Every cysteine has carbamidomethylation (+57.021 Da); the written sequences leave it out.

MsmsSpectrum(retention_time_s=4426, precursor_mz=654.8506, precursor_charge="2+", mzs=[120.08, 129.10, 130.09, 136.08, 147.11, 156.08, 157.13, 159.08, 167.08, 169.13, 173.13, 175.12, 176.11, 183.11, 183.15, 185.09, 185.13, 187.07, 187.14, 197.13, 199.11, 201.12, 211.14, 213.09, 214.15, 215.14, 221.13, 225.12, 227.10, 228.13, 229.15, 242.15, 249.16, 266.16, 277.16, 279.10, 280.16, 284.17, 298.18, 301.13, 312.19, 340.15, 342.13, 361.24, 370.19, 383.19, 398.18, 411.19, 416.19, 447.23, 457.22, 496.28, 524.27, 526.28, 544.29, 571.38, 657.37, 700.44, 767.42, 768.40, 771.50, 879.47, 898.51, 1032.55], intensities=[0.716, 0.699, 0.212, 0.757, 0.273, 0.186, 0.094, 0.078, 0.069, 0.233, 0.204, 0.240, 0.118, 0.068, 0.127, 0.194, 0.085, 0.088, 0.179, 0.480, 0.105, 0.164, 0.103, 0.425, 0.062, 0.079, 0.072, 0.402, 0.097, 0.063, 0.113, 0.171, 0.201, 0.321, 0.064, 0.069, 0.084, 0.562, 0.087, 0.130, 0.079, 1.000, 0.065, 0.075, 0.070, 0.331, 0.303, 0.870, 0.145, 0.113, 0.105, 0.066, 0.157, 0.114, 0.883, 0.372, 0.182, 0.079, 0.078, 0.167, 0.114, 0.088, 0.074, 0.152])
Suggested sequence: [-17.0265]-QLDALQIPYHK [0.99]
Mods: cyclisation to pyroglutamate on the N-terminus; Chemical formula: C61H93N15O17; Theoretical neutral mass: 1307.6874 Da; Precursor mass error: -0.6 ppm; Cleavages seen: 9 of 10; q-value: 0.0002; Species: Treponema denticola; Order taken from the database: Q1-L2
Fragment annotation: 147.11 (y1), 284.17 (y2), 447.23 (y3), 544.29 (y4), 657.37 (y5), 898.51 (y7), 225.12 (b2), 340.15 (b3), 411.19 (b4), 524.27 (b5), 129.10 (y1-H2O), 130.09 (y1-NH3), 266.16 (y2-H2O), 526.28 (y4-H2O), 768.40 (y6-NH3), 197.13 (a2), 383.19 (a4), 496.28 (a5), 157.13 (AL-CO internal), 159.08 (DA-CO internal), 183.15 (IP-CO internal), 185.13 (AL internal), 187.07 (DA internal), 211.14 (IP internal), 214.15 (LQ-CO internal), 242.15 (LQ internal), 301.13 (YH internal), 398.18 (PYH internal), 136.08 (Y immonium)

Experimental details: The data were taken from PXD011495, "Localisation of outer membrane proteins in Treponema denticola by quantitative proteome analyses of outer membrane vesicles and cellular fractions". The analysed material came from Treponema denticola ATCC 35405. Conditions of this sample: strain: ATCC 35405. Cleavage enzyme: trypsin. Mass spectrometer: Q Exactive.